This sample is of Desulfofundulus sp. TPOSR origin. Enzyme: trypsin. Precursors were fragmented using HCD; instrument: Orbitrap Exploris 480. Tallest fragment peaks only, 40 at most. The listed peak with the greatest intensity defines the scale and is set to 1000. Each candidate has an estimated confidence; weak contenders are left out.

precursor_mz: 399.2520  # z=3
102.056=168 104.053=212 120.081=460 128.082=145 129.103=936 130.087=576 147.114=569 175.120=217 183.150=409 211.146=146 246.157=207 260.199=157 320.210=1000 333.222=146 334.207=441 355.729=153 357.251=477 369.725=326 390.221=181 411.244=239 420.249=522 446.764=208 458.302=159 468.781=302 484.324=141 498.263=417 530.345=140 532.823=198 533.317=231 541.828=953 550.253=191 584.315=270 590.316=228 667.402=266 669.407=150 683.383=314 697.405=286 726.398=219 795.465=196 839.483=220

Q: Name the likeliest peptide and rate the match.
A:
1. IFRLHATPLK [99%]

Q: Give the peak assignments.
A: 120.081 imm F, 129.103 y(1)-18, 130.087 y(1)-17, 147.114 y(1), 183.150 int. PL-28, 211.146 int. PL, 260.199 y(2), 334.207 b(5)^2+, 357.251 y(3), 369.725 b(6)^2+, 411.244 b(7)-18^2+, 420.249 b(7)^2+, 458.302 y(4), 468.781 b(8)^2+, 530.345 b(4), 532.823 y(9)-18^2+, 533.317 y(9)-17^2+, 541.828 y(9)^2+, 667.402 b(5), 839.483 b(7)

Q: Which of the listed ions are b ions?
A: b4, b5, b6, b7 and b8.